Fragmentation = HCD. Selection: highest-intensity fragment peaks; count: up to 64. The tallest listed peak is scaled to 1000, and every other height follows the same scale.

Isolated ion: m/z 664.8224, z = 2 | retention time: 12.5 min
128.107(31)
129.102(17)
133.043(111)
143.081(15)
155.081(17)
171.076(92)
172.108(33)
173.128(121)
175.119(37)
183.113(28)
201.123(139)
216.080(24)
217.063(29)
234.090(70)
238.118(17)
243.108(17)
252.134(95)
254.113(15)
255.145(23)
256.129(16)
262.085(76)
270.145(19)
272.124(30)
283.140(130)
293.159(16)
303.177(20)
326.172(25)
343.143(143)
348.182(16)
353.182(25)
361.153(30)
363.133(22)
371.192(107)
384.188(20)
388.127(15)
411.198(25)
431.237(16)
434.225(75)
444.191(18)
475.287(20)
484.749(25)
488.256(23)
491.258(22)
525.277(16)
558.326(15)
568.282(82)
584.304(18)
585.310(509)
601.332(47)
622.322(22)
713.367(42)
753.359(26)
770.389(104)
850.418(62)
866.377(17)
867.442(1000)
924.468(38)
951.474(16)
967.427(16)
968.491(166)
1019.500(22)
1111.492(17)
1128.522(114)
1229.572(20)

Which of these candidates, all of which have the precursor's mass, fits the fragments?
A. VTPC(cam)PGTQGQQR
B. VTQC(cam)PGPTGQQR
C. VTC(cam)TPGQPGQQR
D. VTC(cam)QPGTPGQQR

C
Count of matched b and y ions: 7 for A, 7 for B, 15 for C and 11 for D.

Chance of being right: 99%
Peak assignments: 133.04 imm(C(cam)) | 155.08 int. PG | 173.13 a2 | 175.12 y1 | 183.11 b2-H2O | 201.12 b2 | 234.09 int. TC(cam)-CO | 238.12 int. TPG-H2O | 256.13 int. TPG | 262.09 int. TC(cam) | 283.14 int. PGQ | 303.18 y2 | 343.14 b3-H2O | 361.15 b3 | 363.13 int. TC(cam)T | 384.19 int. TPGQ | 411.20 int. QPGQ | 431.24 y3 | 434.23 y8 2+ | 444.19 b4-H2O | 484.75 y9 2+ | 488.26 y4 | 568.28 y5-NH3 | 585.31 y5 | 713.37 y6 | 753.36 y7-NH3 | 770.39 y7 | 850.42 y8-NH3 | 867.44 y8 | 968.49 y9 | 1111.49 y10-NH3 | 1128.52 y10 | 1229.57 y11